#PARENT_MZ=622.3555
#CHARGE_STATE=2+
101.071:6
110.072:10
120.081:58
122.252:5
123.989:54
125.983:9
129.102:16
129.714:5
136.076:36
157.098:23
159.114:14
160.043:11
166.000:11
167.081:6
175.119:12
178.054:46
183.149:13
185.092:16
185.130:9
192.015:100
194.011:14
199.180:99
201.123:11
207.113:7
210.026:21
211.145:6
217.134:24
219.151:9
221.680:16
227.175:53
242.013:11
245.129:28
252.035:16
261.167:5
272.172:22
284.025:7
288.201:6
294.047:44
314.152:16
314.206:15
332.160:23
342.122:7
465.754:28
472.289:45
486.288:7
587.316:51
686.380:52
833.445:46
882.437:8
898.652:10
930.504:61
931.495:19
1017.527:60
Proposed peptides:
1. LLSPFVDSIPR 99%
Precursor error: -0.6 ppm
Bond coverage: 8 of 10
Observed mass: 1242.696 Da
Residues whose order the peaks leave open: S8-I9
Explained peaks: immonium F at 120.081 | int. SP-CO at 157.098 | int. SP-H2O at 167.081 | y1 at 175.119 | int. IP-CO at 183.149 | int. SP at 185.092 | a2 at 199.180 | int. LS at 201.123 | int. IP at 211.145 | int. PF-CO at 217.134 | b2 at 227.175 | int. PF at 245.129 | y2 at 272.172 | int. SPF-H2O at 314.152 | b3 at 314.206 | int. SPF at 332.160 | y8^2 at 465.754 | y4 at 472.289 | y5 at 587.316 | y6 at 686.380 | y7 at 833.445 | y8 at 930.504 | y9 at 1017.527

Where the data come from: The enzyme used for digestion was trypsin. Recorded on Orbitrap Fusion. Where isotope peaks gave a fragment's charge, it was converted to its singly charged m/z.